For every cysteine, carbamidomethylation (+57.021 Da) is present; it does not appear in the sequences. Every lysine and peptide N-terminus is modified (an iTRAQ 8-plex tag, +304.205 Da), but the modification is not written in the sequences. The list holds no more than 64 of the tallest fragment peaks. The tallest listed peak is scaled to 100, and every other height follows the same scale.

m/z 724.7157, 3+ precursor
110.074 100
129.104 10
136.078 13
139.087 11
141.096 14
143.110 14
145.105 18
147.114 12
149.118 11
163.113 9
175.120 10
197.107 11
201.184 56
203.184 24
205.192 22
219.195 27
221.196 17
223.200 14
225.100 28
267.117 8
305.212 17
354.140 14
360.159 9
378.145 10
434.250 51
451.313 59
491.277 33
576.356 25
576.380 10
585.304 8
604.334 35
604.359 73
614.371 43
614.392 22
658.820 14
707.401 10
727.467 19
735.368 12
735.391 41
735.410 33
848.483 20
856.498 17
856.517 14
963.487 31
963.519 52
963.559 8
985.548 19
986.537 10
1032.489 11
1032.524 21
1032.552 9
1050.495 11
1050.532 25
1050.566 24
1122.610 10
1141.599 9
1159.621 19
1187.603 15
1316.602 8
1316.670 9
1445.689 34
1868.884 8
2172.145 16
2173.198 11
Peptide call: EGLMLDSHEELYK
Confidence: almost certain, 99%
Could also be: nothing close
Modified residues: only the fixed ones; Theoretical neutral mass: 2171.1394 Da; Cleavages seen: 12 of 12; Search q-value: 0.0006; Source protein: AAA+ ATPase domain-containing protein (DYNC1H1, A0ABI7XU61); Taxon: Felis catus; Order not fixed by the main ion series: none
Interpreted peaks: y1 at 451.313, y2 at 614.392, y3 at 727.467, y4 at 856.517, y5 at 985.548, y6 at 1122.610, b1 at 434.250, b2 at 491.277, b3 at 604.359, b4 at 735.410, b5 at 848.483, b6 at 963.519, b7 at 1050.532, b8 at 1187.603, b9 at 1316.670, b9 2+ at 658.820, b10 at 1445.689, b7-H2O at 1032.524, b8-H2O 2+ at 585.304, a3 at 576.356, precursor at 2172.145, int. SH at 225.100, int. SHE at 354.140, int. MLD at 360.159, H immonium at 110.074, Y immonium at 136.078, whole tag at 305.212

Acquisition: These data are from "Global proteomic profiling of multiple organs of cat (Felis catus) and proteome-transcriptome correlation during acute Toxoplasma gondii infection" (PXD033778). The sample was taken from Felis catus. The sample: time: 7 days post-infection. Proteins were digested with trypsin. Source instrument: TripleTOF 5600.